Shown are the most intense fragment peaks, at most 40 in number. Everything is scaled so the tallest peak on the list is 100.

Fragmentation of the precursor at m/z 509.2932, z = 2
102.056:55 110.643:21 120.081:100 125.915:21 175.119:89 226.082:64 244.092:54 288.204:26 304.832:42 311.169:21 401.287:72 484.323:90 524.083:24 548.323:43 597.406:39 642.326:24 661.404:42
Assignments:
* 175.119 = y1
* 288.204 = y2
* 401.287 = y3
* 548.323 = y4
* 661.404 = y5
* 244.092 = b2
* 484.323 = y4-CH4SO
* 597.406 = y5-CH4SO
* 226.082 = b2-H2O
* 102.056 = a1
Candidate peptides: {"ENLLM(+15.99)LIR": "confident"}
Chemical formula: C44H80N12O13S
Calculated mass: 1016.5689 Da
Error: +2.9 ppm
Intensity explained: 70%
Bond coverage: 6 of 7
Source protein: Surfactin synthase subunit 2 (srfAB, Q04747)
Residues the ladder does not order: E1-N2

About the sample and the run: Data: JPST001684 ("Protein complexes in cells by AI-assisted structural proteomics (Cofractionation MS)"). The sample under study is from Bacillus subtilis subsp. subtilis str. 168. Recorded for this sample: strain: 168. Digested with trypsin. For these measurements the instrument was Q Exactive.